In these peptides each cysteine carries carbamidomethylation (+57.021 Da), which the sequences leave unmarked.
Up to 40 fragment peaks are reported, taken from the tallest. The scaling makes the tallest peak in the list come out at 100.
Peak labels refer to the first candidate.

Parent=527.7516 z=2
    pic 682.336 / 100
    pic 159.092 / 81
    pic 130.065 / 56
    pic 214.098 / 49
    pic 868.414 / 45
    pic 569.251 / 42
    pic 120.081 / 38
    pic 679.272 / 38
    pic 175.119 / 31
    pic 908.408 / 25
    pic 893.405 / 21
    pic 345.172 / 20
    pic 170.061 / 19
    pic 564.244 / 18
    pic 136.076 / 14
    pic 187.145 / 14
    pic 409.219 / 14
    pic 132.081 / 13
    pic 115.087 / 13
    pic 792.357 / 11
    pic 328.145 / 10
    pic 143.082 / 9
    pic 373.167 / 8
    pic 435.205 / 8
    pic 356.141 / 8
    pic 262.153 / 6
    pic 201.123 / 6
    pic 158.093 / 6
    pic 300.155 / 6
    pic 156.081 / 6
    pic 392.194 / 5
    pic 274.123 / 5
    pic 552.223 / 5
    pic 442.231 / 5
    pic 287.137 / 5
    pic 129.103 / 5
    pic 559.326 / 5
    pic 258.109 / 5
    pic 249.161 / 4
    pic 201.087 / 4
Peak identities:
  120.081 immonium F
  158.093 y_1-NH3
  159.092 immonium W
  175.119 y_1
  262.153 y_2
  274.123 int LC
  345.172 a_2
  373.167 b_2
  392.194 y_3-NH3
  409.219 y_3
  552.223 y_4-NH3
  569.251 y_4
  682.336 y_5
  868.414 y_6
Assignment: WWLCFSR - 99%
Modified residues: only the fixed ones; Calculated mass: 1053.4855 Da; Precursor error: +3.0 ppm; Bonds covered: 6 of 6; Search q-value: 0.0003; Protein match: Actin-related protein 2/3 complex subunit 3 (751839, Q0G9Y6); Protein positions: 159-165; Precursor neutral mass: 1053.489 Da; Order not fixed by the main ion series: none
Looks chimeric with: AAEGLFVTIDEMER, 3+, precursor 527.59. Ions: b_2 143.082, y_3 435.205, b_5 442.231, y_4 564.244, y_5 679.272, y_6 792.357, y_7 893.405

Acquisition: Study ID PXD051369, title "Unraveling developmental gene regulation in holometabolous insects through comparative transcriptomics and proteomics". Sample: Bombyx mori. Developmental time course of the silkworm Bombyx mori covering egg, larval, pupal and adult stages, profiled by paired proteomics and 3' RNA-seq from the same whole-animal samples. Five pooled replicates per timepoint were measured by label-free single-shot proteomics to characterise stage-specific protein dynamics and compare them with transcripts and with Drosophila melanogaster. For digestion, trypsin was used. The spectra come from Orbitrap Exploris 480, and fragmentation was by HCD.